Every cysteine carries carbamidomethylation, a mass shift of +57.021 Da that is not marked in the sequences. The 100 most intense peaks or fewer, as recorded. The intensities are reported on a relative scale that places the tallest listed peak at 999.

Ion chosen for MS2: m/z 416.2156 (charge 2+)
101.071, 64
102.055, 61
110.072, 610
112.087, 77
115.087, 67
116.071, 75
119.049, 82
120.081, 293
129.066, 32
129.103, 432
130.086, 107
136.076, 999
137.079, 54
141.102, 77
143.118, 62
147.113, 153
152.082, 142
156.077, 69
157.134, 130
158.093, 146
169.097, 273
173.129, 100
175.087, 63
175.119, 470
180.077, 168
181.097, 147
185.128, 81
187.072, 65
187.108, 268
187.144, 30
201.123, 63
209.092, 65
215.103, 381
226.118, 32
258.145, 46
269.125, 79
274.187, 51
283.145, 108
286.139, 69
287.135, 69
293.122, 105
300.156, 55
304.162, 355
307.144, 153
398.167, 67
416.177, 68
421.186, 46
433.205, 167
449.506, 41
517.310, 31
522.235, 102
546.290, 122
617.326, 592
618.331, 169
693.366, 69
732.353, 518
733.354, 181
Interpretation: VDALEER (very strong, 99%)
Modifications: none
Molecular formula: C34H58N10O14
Monoisotopic mass: 830.4134 Da
Explained intensity: 41%
Bond coverage: 6 of 6
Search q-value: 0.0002
Order not shown by the fragments: none
Annotated peaks: 102.06 [imm(E)], 112.09 [imm(R-NH3)], 158.09 [y1-NH3], 175.12 [y1], 187.11 [a2], 215.10 [b2], 258.15 [a3], 286.14 [b3], 287.14 [y2-NH3], 300.16 [int DAL], 304.16 [y2], 433.21 [y3], 546.29 [y4], 617.33 [y5], 618.33 [y5 13C], 732.35 [y6], 733.35 [y6 13C]

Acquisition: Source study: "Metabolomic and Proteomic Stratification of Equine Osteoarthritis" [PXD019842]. Origin (species): Equus caballus. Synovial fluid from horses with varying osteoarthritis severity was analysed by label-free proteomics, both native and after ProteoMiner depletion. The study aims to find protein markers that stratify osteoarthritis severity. Sample conditions: material: synovial fluid; extract: ProteoMiner depleted. Peptides were produced with trypsin as the protease. MS/MS acquired on Q Exactive.